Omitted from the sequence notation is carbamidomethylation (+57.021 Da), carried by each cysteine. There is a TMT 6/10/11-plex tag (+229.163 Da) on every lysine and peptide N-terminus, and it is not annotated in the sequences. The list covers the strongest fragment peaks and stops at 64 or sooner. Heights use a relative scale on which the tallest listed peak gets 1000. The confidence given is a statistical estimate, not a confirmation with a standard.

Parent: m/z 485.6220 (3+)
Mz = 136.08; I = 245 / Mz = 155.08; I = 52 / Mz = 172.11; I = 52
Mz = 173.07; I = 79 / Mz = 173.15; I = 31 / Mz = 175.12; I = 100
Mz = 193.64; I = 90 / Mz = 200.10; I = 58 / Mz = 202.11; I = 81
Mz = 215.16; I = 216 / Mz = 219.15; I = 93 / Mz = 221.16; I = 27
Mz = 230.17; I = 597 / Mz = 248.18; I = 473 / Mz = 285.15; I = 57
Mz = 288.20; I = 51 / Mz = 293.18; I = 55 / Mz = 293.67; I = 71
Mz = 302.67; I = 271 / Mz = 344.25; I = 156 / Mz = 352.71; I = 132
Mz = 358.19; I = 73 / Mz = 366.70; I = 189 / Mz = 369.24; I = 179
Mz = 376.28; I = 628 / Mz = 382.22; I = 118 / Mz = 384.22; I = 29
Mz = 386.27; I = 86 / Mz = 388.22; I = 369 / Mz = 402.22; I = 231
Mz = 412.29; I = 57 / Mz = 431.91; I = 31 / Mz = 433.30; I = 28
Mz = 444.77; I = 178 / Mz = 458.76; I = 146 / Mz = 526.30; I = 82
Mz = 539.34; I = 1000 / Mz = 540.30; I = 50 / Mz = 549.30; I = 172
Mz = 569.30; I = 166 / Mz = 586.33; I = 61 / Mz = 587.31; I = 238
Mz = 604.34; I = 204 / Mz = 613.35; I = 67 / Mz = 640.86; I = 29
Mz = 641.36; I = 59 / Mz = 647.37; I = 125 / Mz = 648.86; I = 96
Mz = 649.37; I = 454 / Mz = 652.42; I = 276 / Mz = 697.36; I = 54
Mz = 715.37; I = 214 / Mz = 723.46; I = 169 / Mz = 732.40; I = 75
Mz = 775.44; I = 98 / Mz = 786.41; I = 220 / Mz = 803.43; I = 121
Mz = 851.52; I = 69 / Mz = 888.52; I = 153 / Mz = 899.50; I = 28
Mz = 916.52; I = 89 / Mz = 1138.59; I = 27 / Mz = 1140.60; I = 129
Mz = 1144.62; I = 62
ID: RW[Dioxidation]QAIYK
Confidence in the match: fairly confident
Mods: dioxidation on W2; Elemental formula: C62[13C]8H109N15[15N]2O16; Precursor mass error: -0.4 ppm; Share of listed intensity explained: 59%; Bond coverage: 6 of 6; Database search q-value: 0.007; Source protein: Calpain small subunit 1 (CAPNS1, P04632); Position in protein: 173-179; Protein's organism: Homo sapiens; Precursor neutral mass: 1453.844 Da; Residues the ladder does not order: none
Labelled peaks:
Mz = 136.08; I = 245; annotation = Y immonium / Mz = 155.08; I = 52; annotation = ? / Mz = 172.11; I = 52; annotation = internal QA-CO
Mz = 173.07; I = 79; annotation = ? / Mz = 173.15; I = 31; annotation = ? / Mz = 175.12; I = 100; annotation = ?
Mz = 193.64; I = 90; annotation = b1(2+) / Mz = 200.10; I = 58; annotation = internal QA / Mz = 202.11; I = 81; annotation = ?
Mz = 215.16; I = 216; annotation = ? / Mz = 219.15; I = 93; annotation = ? / Mz = 221.16; I = 27; annotation = ?
Mz = 230.17; I = 597; annotation = whole tag / Mz = 248.18; I = 473; annotation = ? / Mz = 285.15; I = 57; annotation = ?
Mz = 288.20; I = 51; annotation = ? / Mz = 293.18; I = 55; annotation = ? / Mz = 293.67; I = 71; annotation = b2-H2O(2+)
Mz = 302.67; I = 271; annotation = b2(2+) / Mz = 344.25; I = 156; annotation = ? / Mz = 352.71; I = 132; annotation = ?
Mz = 358.19; I = 73; annotation = b3-NH3(2+) / Mz = 366.70; I = 189; annotation = b3(2+) / Mz = 369.24; I = 179; annotation = ?
Mz = 376.28; I = 628; annotation = y1 / Mz = 382.22; I = 118; annotation = ? / Mz = 384.22; I = 29; annotation = ?
Mz = 386.27; I = 86; annotation = b1 / Mz = 388.22; I = 369; annotation = ? / Mz = 402.22; I = 231; annotation = b4(2+)
Mz = 412.29; I = 57; annotation = ? / Mz = 431.91; I = 31; annotation = ? / Mz = 433.30; I = 28; annotation = ?
Mz = 444.77; I = 178; annotation = ? / Mz = 458.76; I = 146; annotation = b5(2+) / Mz = 526.30; I = 82; annotation = ?
Mz = 539.34; I = 1000; annotation = y2 / Mz = 540.30; I = 50; annotation = b6(2+) / Mz = 549.30; I = 172; annotation = ?
Mz = 569.30; I = 166; annotation = ? / Mz = 586.33; I = 61; annotation = b2-H2O / Mz = 587.31; I = 238; annotation = b2-NH3
Mz = 604.34; I = 204; annotation = b2 / Mz = 613.35; I = 67; annotation = ? / Mz = 640.86; I = 29; annotation = ?
Mz = 641.36; I = 59; annotation = ? / Mz = 647.37; I = 125; annotation = ? / Mz = 648.86; I = 96; annotation = ?
Mz = 649.37; I = 454; annotation = ? / Mz = 652.42; I = 276; annotation = y3 / Mz = 697.36; I = 54; annotation = ?
Mz = 715.37; I = 214; annotation = b3-NH3 / Mz = 723.46; I = 169; annotation = y4 / Mz = 732.40; I = 75; annotation = b3
Mz = 775.44; I = 98; annotation = a4 / Mz = 786.41; I = 220; annotation = b4-NH3 / Mz = 803.43; I = 121; annotation = b4
Mz = 851.52; I = 69; annotation = y5 / Mz = 888.52; I = 153; annotation = a5 / Mz = 899.50; I = 28; annotation = b5-NH3
Mz = 916.52; I = 89; annotation = b5 / Mz = 1138.59; I = 27; annotation = ? / Mz = 1140.60; I = 129; annotation = ?
Mz = 1144.62; I = 62; annotation = ?

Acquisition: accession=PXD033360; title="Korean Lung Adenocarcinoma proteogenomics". Sample from Homo sapiens. Experimental condition: material: lung tissue; clinical group: never-smoker lung adenocarcinoma without EGFR or ALK alteration; extract: tryptic peptides, high-pH reversed-phase fraction, global proteome; fraction: 12. Proteins were proteolysed with trypsin. How were the spectra acquired? On Q Exactive, using HCD.